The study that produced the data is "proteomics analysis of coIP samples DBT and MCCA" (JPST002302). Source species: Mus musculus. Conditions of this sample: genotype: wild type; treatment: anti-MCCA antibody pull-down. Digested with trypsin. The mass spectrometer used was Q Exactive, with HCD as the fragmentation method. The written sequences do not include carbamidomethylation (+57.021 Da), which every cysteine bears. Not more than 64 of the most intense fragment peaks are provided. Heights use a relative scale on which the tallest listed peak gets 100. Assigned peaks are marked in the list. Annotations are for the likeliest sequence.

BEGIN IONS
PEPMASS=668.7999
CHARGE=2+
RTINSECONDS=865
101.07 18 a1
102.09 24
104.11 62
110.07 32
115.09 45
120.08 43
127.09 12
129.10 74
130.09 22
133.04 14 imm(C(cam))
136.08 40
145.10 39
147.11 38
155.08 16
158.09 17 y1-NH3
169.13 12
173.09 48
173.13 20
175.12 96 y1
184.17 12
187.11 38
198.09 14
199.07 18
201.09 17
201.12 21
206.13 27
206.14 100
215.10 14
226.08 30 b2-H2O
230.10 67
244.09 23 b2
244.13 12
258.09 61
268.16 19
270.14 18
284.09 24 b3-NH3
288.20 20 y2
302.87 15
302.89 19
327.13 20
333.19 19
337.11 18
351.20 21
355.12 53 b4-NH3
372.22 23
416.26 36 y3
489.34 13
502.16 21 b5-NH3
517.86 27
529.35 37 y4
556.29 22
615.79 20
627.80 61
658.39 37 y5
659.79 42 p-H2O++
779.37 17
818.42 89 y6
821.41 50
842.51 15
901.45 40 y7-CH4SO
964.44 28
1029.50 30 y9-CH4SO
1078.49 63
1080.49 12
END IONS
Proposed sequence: QDGAM[Oxidation]CELQIR
Estimated probability: 99%
Mods: oxidation on M5; Molecular formula: C52H89N17O20S2; Calculated monoisotopic mass: 1335.5911 Da; Explained intensity: 30%; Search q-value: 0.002; Taxon: Mus musculus; Measured neutral mass: 1335.585 Da; Residues the ladder does not order: Q1-D2, G3-M5